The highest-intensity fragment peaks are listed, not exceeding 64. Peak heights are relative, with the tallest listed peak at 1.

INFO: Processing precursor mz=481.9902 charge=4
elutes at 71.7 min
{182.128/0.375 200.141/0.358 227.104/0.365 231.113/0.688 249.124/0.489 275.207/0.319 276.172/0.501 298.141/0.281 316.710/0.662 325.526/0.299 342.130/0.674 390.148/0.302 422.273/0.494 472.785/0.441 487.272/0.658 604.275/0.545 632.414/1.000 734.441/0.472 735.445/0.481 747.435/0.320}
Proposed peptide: EFMAKEDTPEDPLFKK
Est. probability: 90%
Mods: none; Molecular formula: C87H133N19O28S; Precursor mass error: +1.5 ppm; Explained intensity: 63%; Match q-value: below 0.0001; Protein match: Dehydrogenase/reductase SDR family member 1 (Dhrs1, Q99L04); Protein's organism: Mus musculus; Precursor neutral mass: 1923.932 Da; Residues whose order the peaks leave open: E1-T8, P9-E10, P12-L13
Annotation:
internal AK 200.141
internal PE 227.104
a2 249.124
y2 275.207
internal FK 276.172
y5++ 316.710
internal PED 342.130
b3-H2O 390.148
y3 422.273
y8++ 487.272
y5 632.414
y6 747.435

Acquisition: The biological material was derived from Mus musculus. The sample was digested using trypsin. Precursors were fragmented using HCD; instrument: Orbitrap Exploris 480.